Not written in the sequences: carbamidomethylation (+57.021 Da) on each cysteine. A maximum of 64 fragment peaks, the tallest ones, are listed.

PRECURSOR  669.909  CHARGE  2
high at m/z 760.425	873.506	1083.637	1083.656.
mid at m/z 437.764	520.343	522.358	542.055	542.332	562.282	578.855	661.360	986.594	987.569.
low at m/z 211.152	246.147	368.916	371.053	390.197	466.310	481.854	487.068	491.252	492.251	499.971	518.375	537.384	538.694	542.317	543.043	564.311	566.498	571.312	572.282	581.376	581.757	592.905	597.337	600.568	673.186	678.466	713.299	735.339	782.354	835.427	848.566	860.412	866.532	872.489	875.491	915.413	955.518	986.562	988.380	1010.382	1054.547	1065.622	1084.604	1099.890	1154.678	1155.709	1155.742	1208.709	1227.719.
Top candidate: LAAPLIVVATEGGK
Confidence in the match: confident, 99%
Next best: none in contention
Formula: C61H107N15O18
Monoisotopic mass: 1337.7919 Da
Order not fixed by the main ion series: L1-A2, E11-K14
Marked peaks: 390.197 (y4), 466.310 (b5), 491.252 (y5), 542.317 (y11^2), 562.282 (y6), 661.360 (y7), 678.466 (b7), 760.425 (y8), 848.566 (b9), 873.506 (y9), 986.594 (y10), 1065.622 (y11-18), 1083.637 (y11), 1154.678 (y12), 1208.709 (y13-17)

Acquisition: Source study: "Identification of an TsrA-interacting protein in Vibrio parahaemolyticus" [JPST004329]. Conditions of this sample: organism: Vibrio parahaemolyticus; strain: RIMD2210633. Digestion protease: trypsin.